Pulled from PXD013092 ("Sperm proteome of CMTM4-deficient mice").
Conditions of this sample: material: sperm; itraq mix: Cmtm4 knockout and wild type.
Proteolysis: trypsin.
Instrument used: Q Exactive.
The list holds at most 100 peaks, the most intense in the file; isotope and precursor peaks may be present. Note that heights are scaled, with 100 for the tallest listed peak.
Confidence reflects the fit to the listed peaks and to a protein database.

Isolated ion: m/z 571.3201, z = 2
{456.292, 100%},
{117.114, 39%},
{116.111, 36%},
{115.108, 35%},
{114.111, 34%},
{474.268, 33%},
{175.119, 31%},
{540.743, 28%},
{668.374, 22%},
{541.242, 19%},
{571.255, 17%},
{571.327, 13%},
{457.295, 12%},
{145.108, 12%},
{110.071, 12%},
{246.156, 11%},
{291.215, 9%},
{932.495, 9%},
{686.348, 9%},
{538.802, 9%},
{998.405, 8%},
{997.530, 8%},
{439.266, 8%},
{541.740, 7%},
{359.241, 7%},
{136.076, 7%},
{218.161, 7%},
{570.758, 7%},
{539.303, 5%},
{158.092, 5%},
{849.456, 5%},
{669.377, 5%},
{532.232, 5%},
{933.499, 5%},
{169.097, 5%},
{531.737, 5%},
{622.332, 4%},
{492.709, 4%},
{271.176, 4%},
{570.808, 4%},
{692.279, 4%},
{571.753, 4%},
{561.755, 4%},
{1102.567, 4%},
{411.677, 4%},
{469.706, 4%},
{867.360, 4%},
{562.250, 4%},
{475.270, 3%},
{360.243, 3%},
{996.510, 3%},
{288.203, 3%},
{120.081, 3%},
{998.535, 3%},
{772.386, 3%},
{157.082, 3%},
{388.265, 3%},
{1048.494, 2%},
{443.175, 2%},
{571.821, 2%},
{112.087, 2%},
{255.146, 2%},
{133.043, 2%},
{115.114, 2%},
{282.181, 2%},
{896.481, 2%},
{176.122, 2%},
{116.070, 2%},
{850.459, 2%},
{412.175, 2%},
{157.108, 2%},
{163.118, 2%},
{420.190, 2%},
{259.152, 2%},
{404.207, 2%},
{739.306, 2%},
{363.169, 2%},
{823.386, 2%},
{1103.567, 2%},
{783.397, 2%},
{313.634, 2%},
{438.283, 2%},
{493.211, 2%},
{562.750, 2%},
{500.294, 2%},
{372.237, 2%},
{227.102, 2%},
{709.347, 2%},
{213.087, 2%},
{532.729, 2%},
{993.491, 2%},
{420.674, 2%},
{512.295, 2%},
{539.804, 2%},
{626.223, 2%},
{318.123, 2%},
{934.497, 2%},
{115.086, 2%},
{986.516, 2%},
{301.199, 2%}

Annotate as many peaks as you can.
175.119,y1+
288.203,y2+
456.292,y4+
668.374,y6+
896.481,y8+
246.156,b1+
359.241,b2+
474.268,b3+
686.348,b5+
783.397,b6+
157.108,y1-H2O+
158.092,y1-NH3+
271.176,y2-NH3+
438.283,y4-H2O+
439.266,y4-NH3+
218.161,a1+
169.097,int PA
213.087,int DP
282.181,int PAI
112.087,Imm-R-NH3
145.108,intact tag
114.111,reporter ion
115.108,reporter ion
115.114,reporter ion
116.111,reporter ion
117.114,reporter ion
176.122,y1+ iso1
360.243,b2+ iso1
457.295,y4+ iso1
475.270,b3+ iso1
669.377,y6+ iso1

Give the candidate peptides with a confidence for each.
[iTRAQ4plex]-TLDPDPAIR
ID confidence: 99%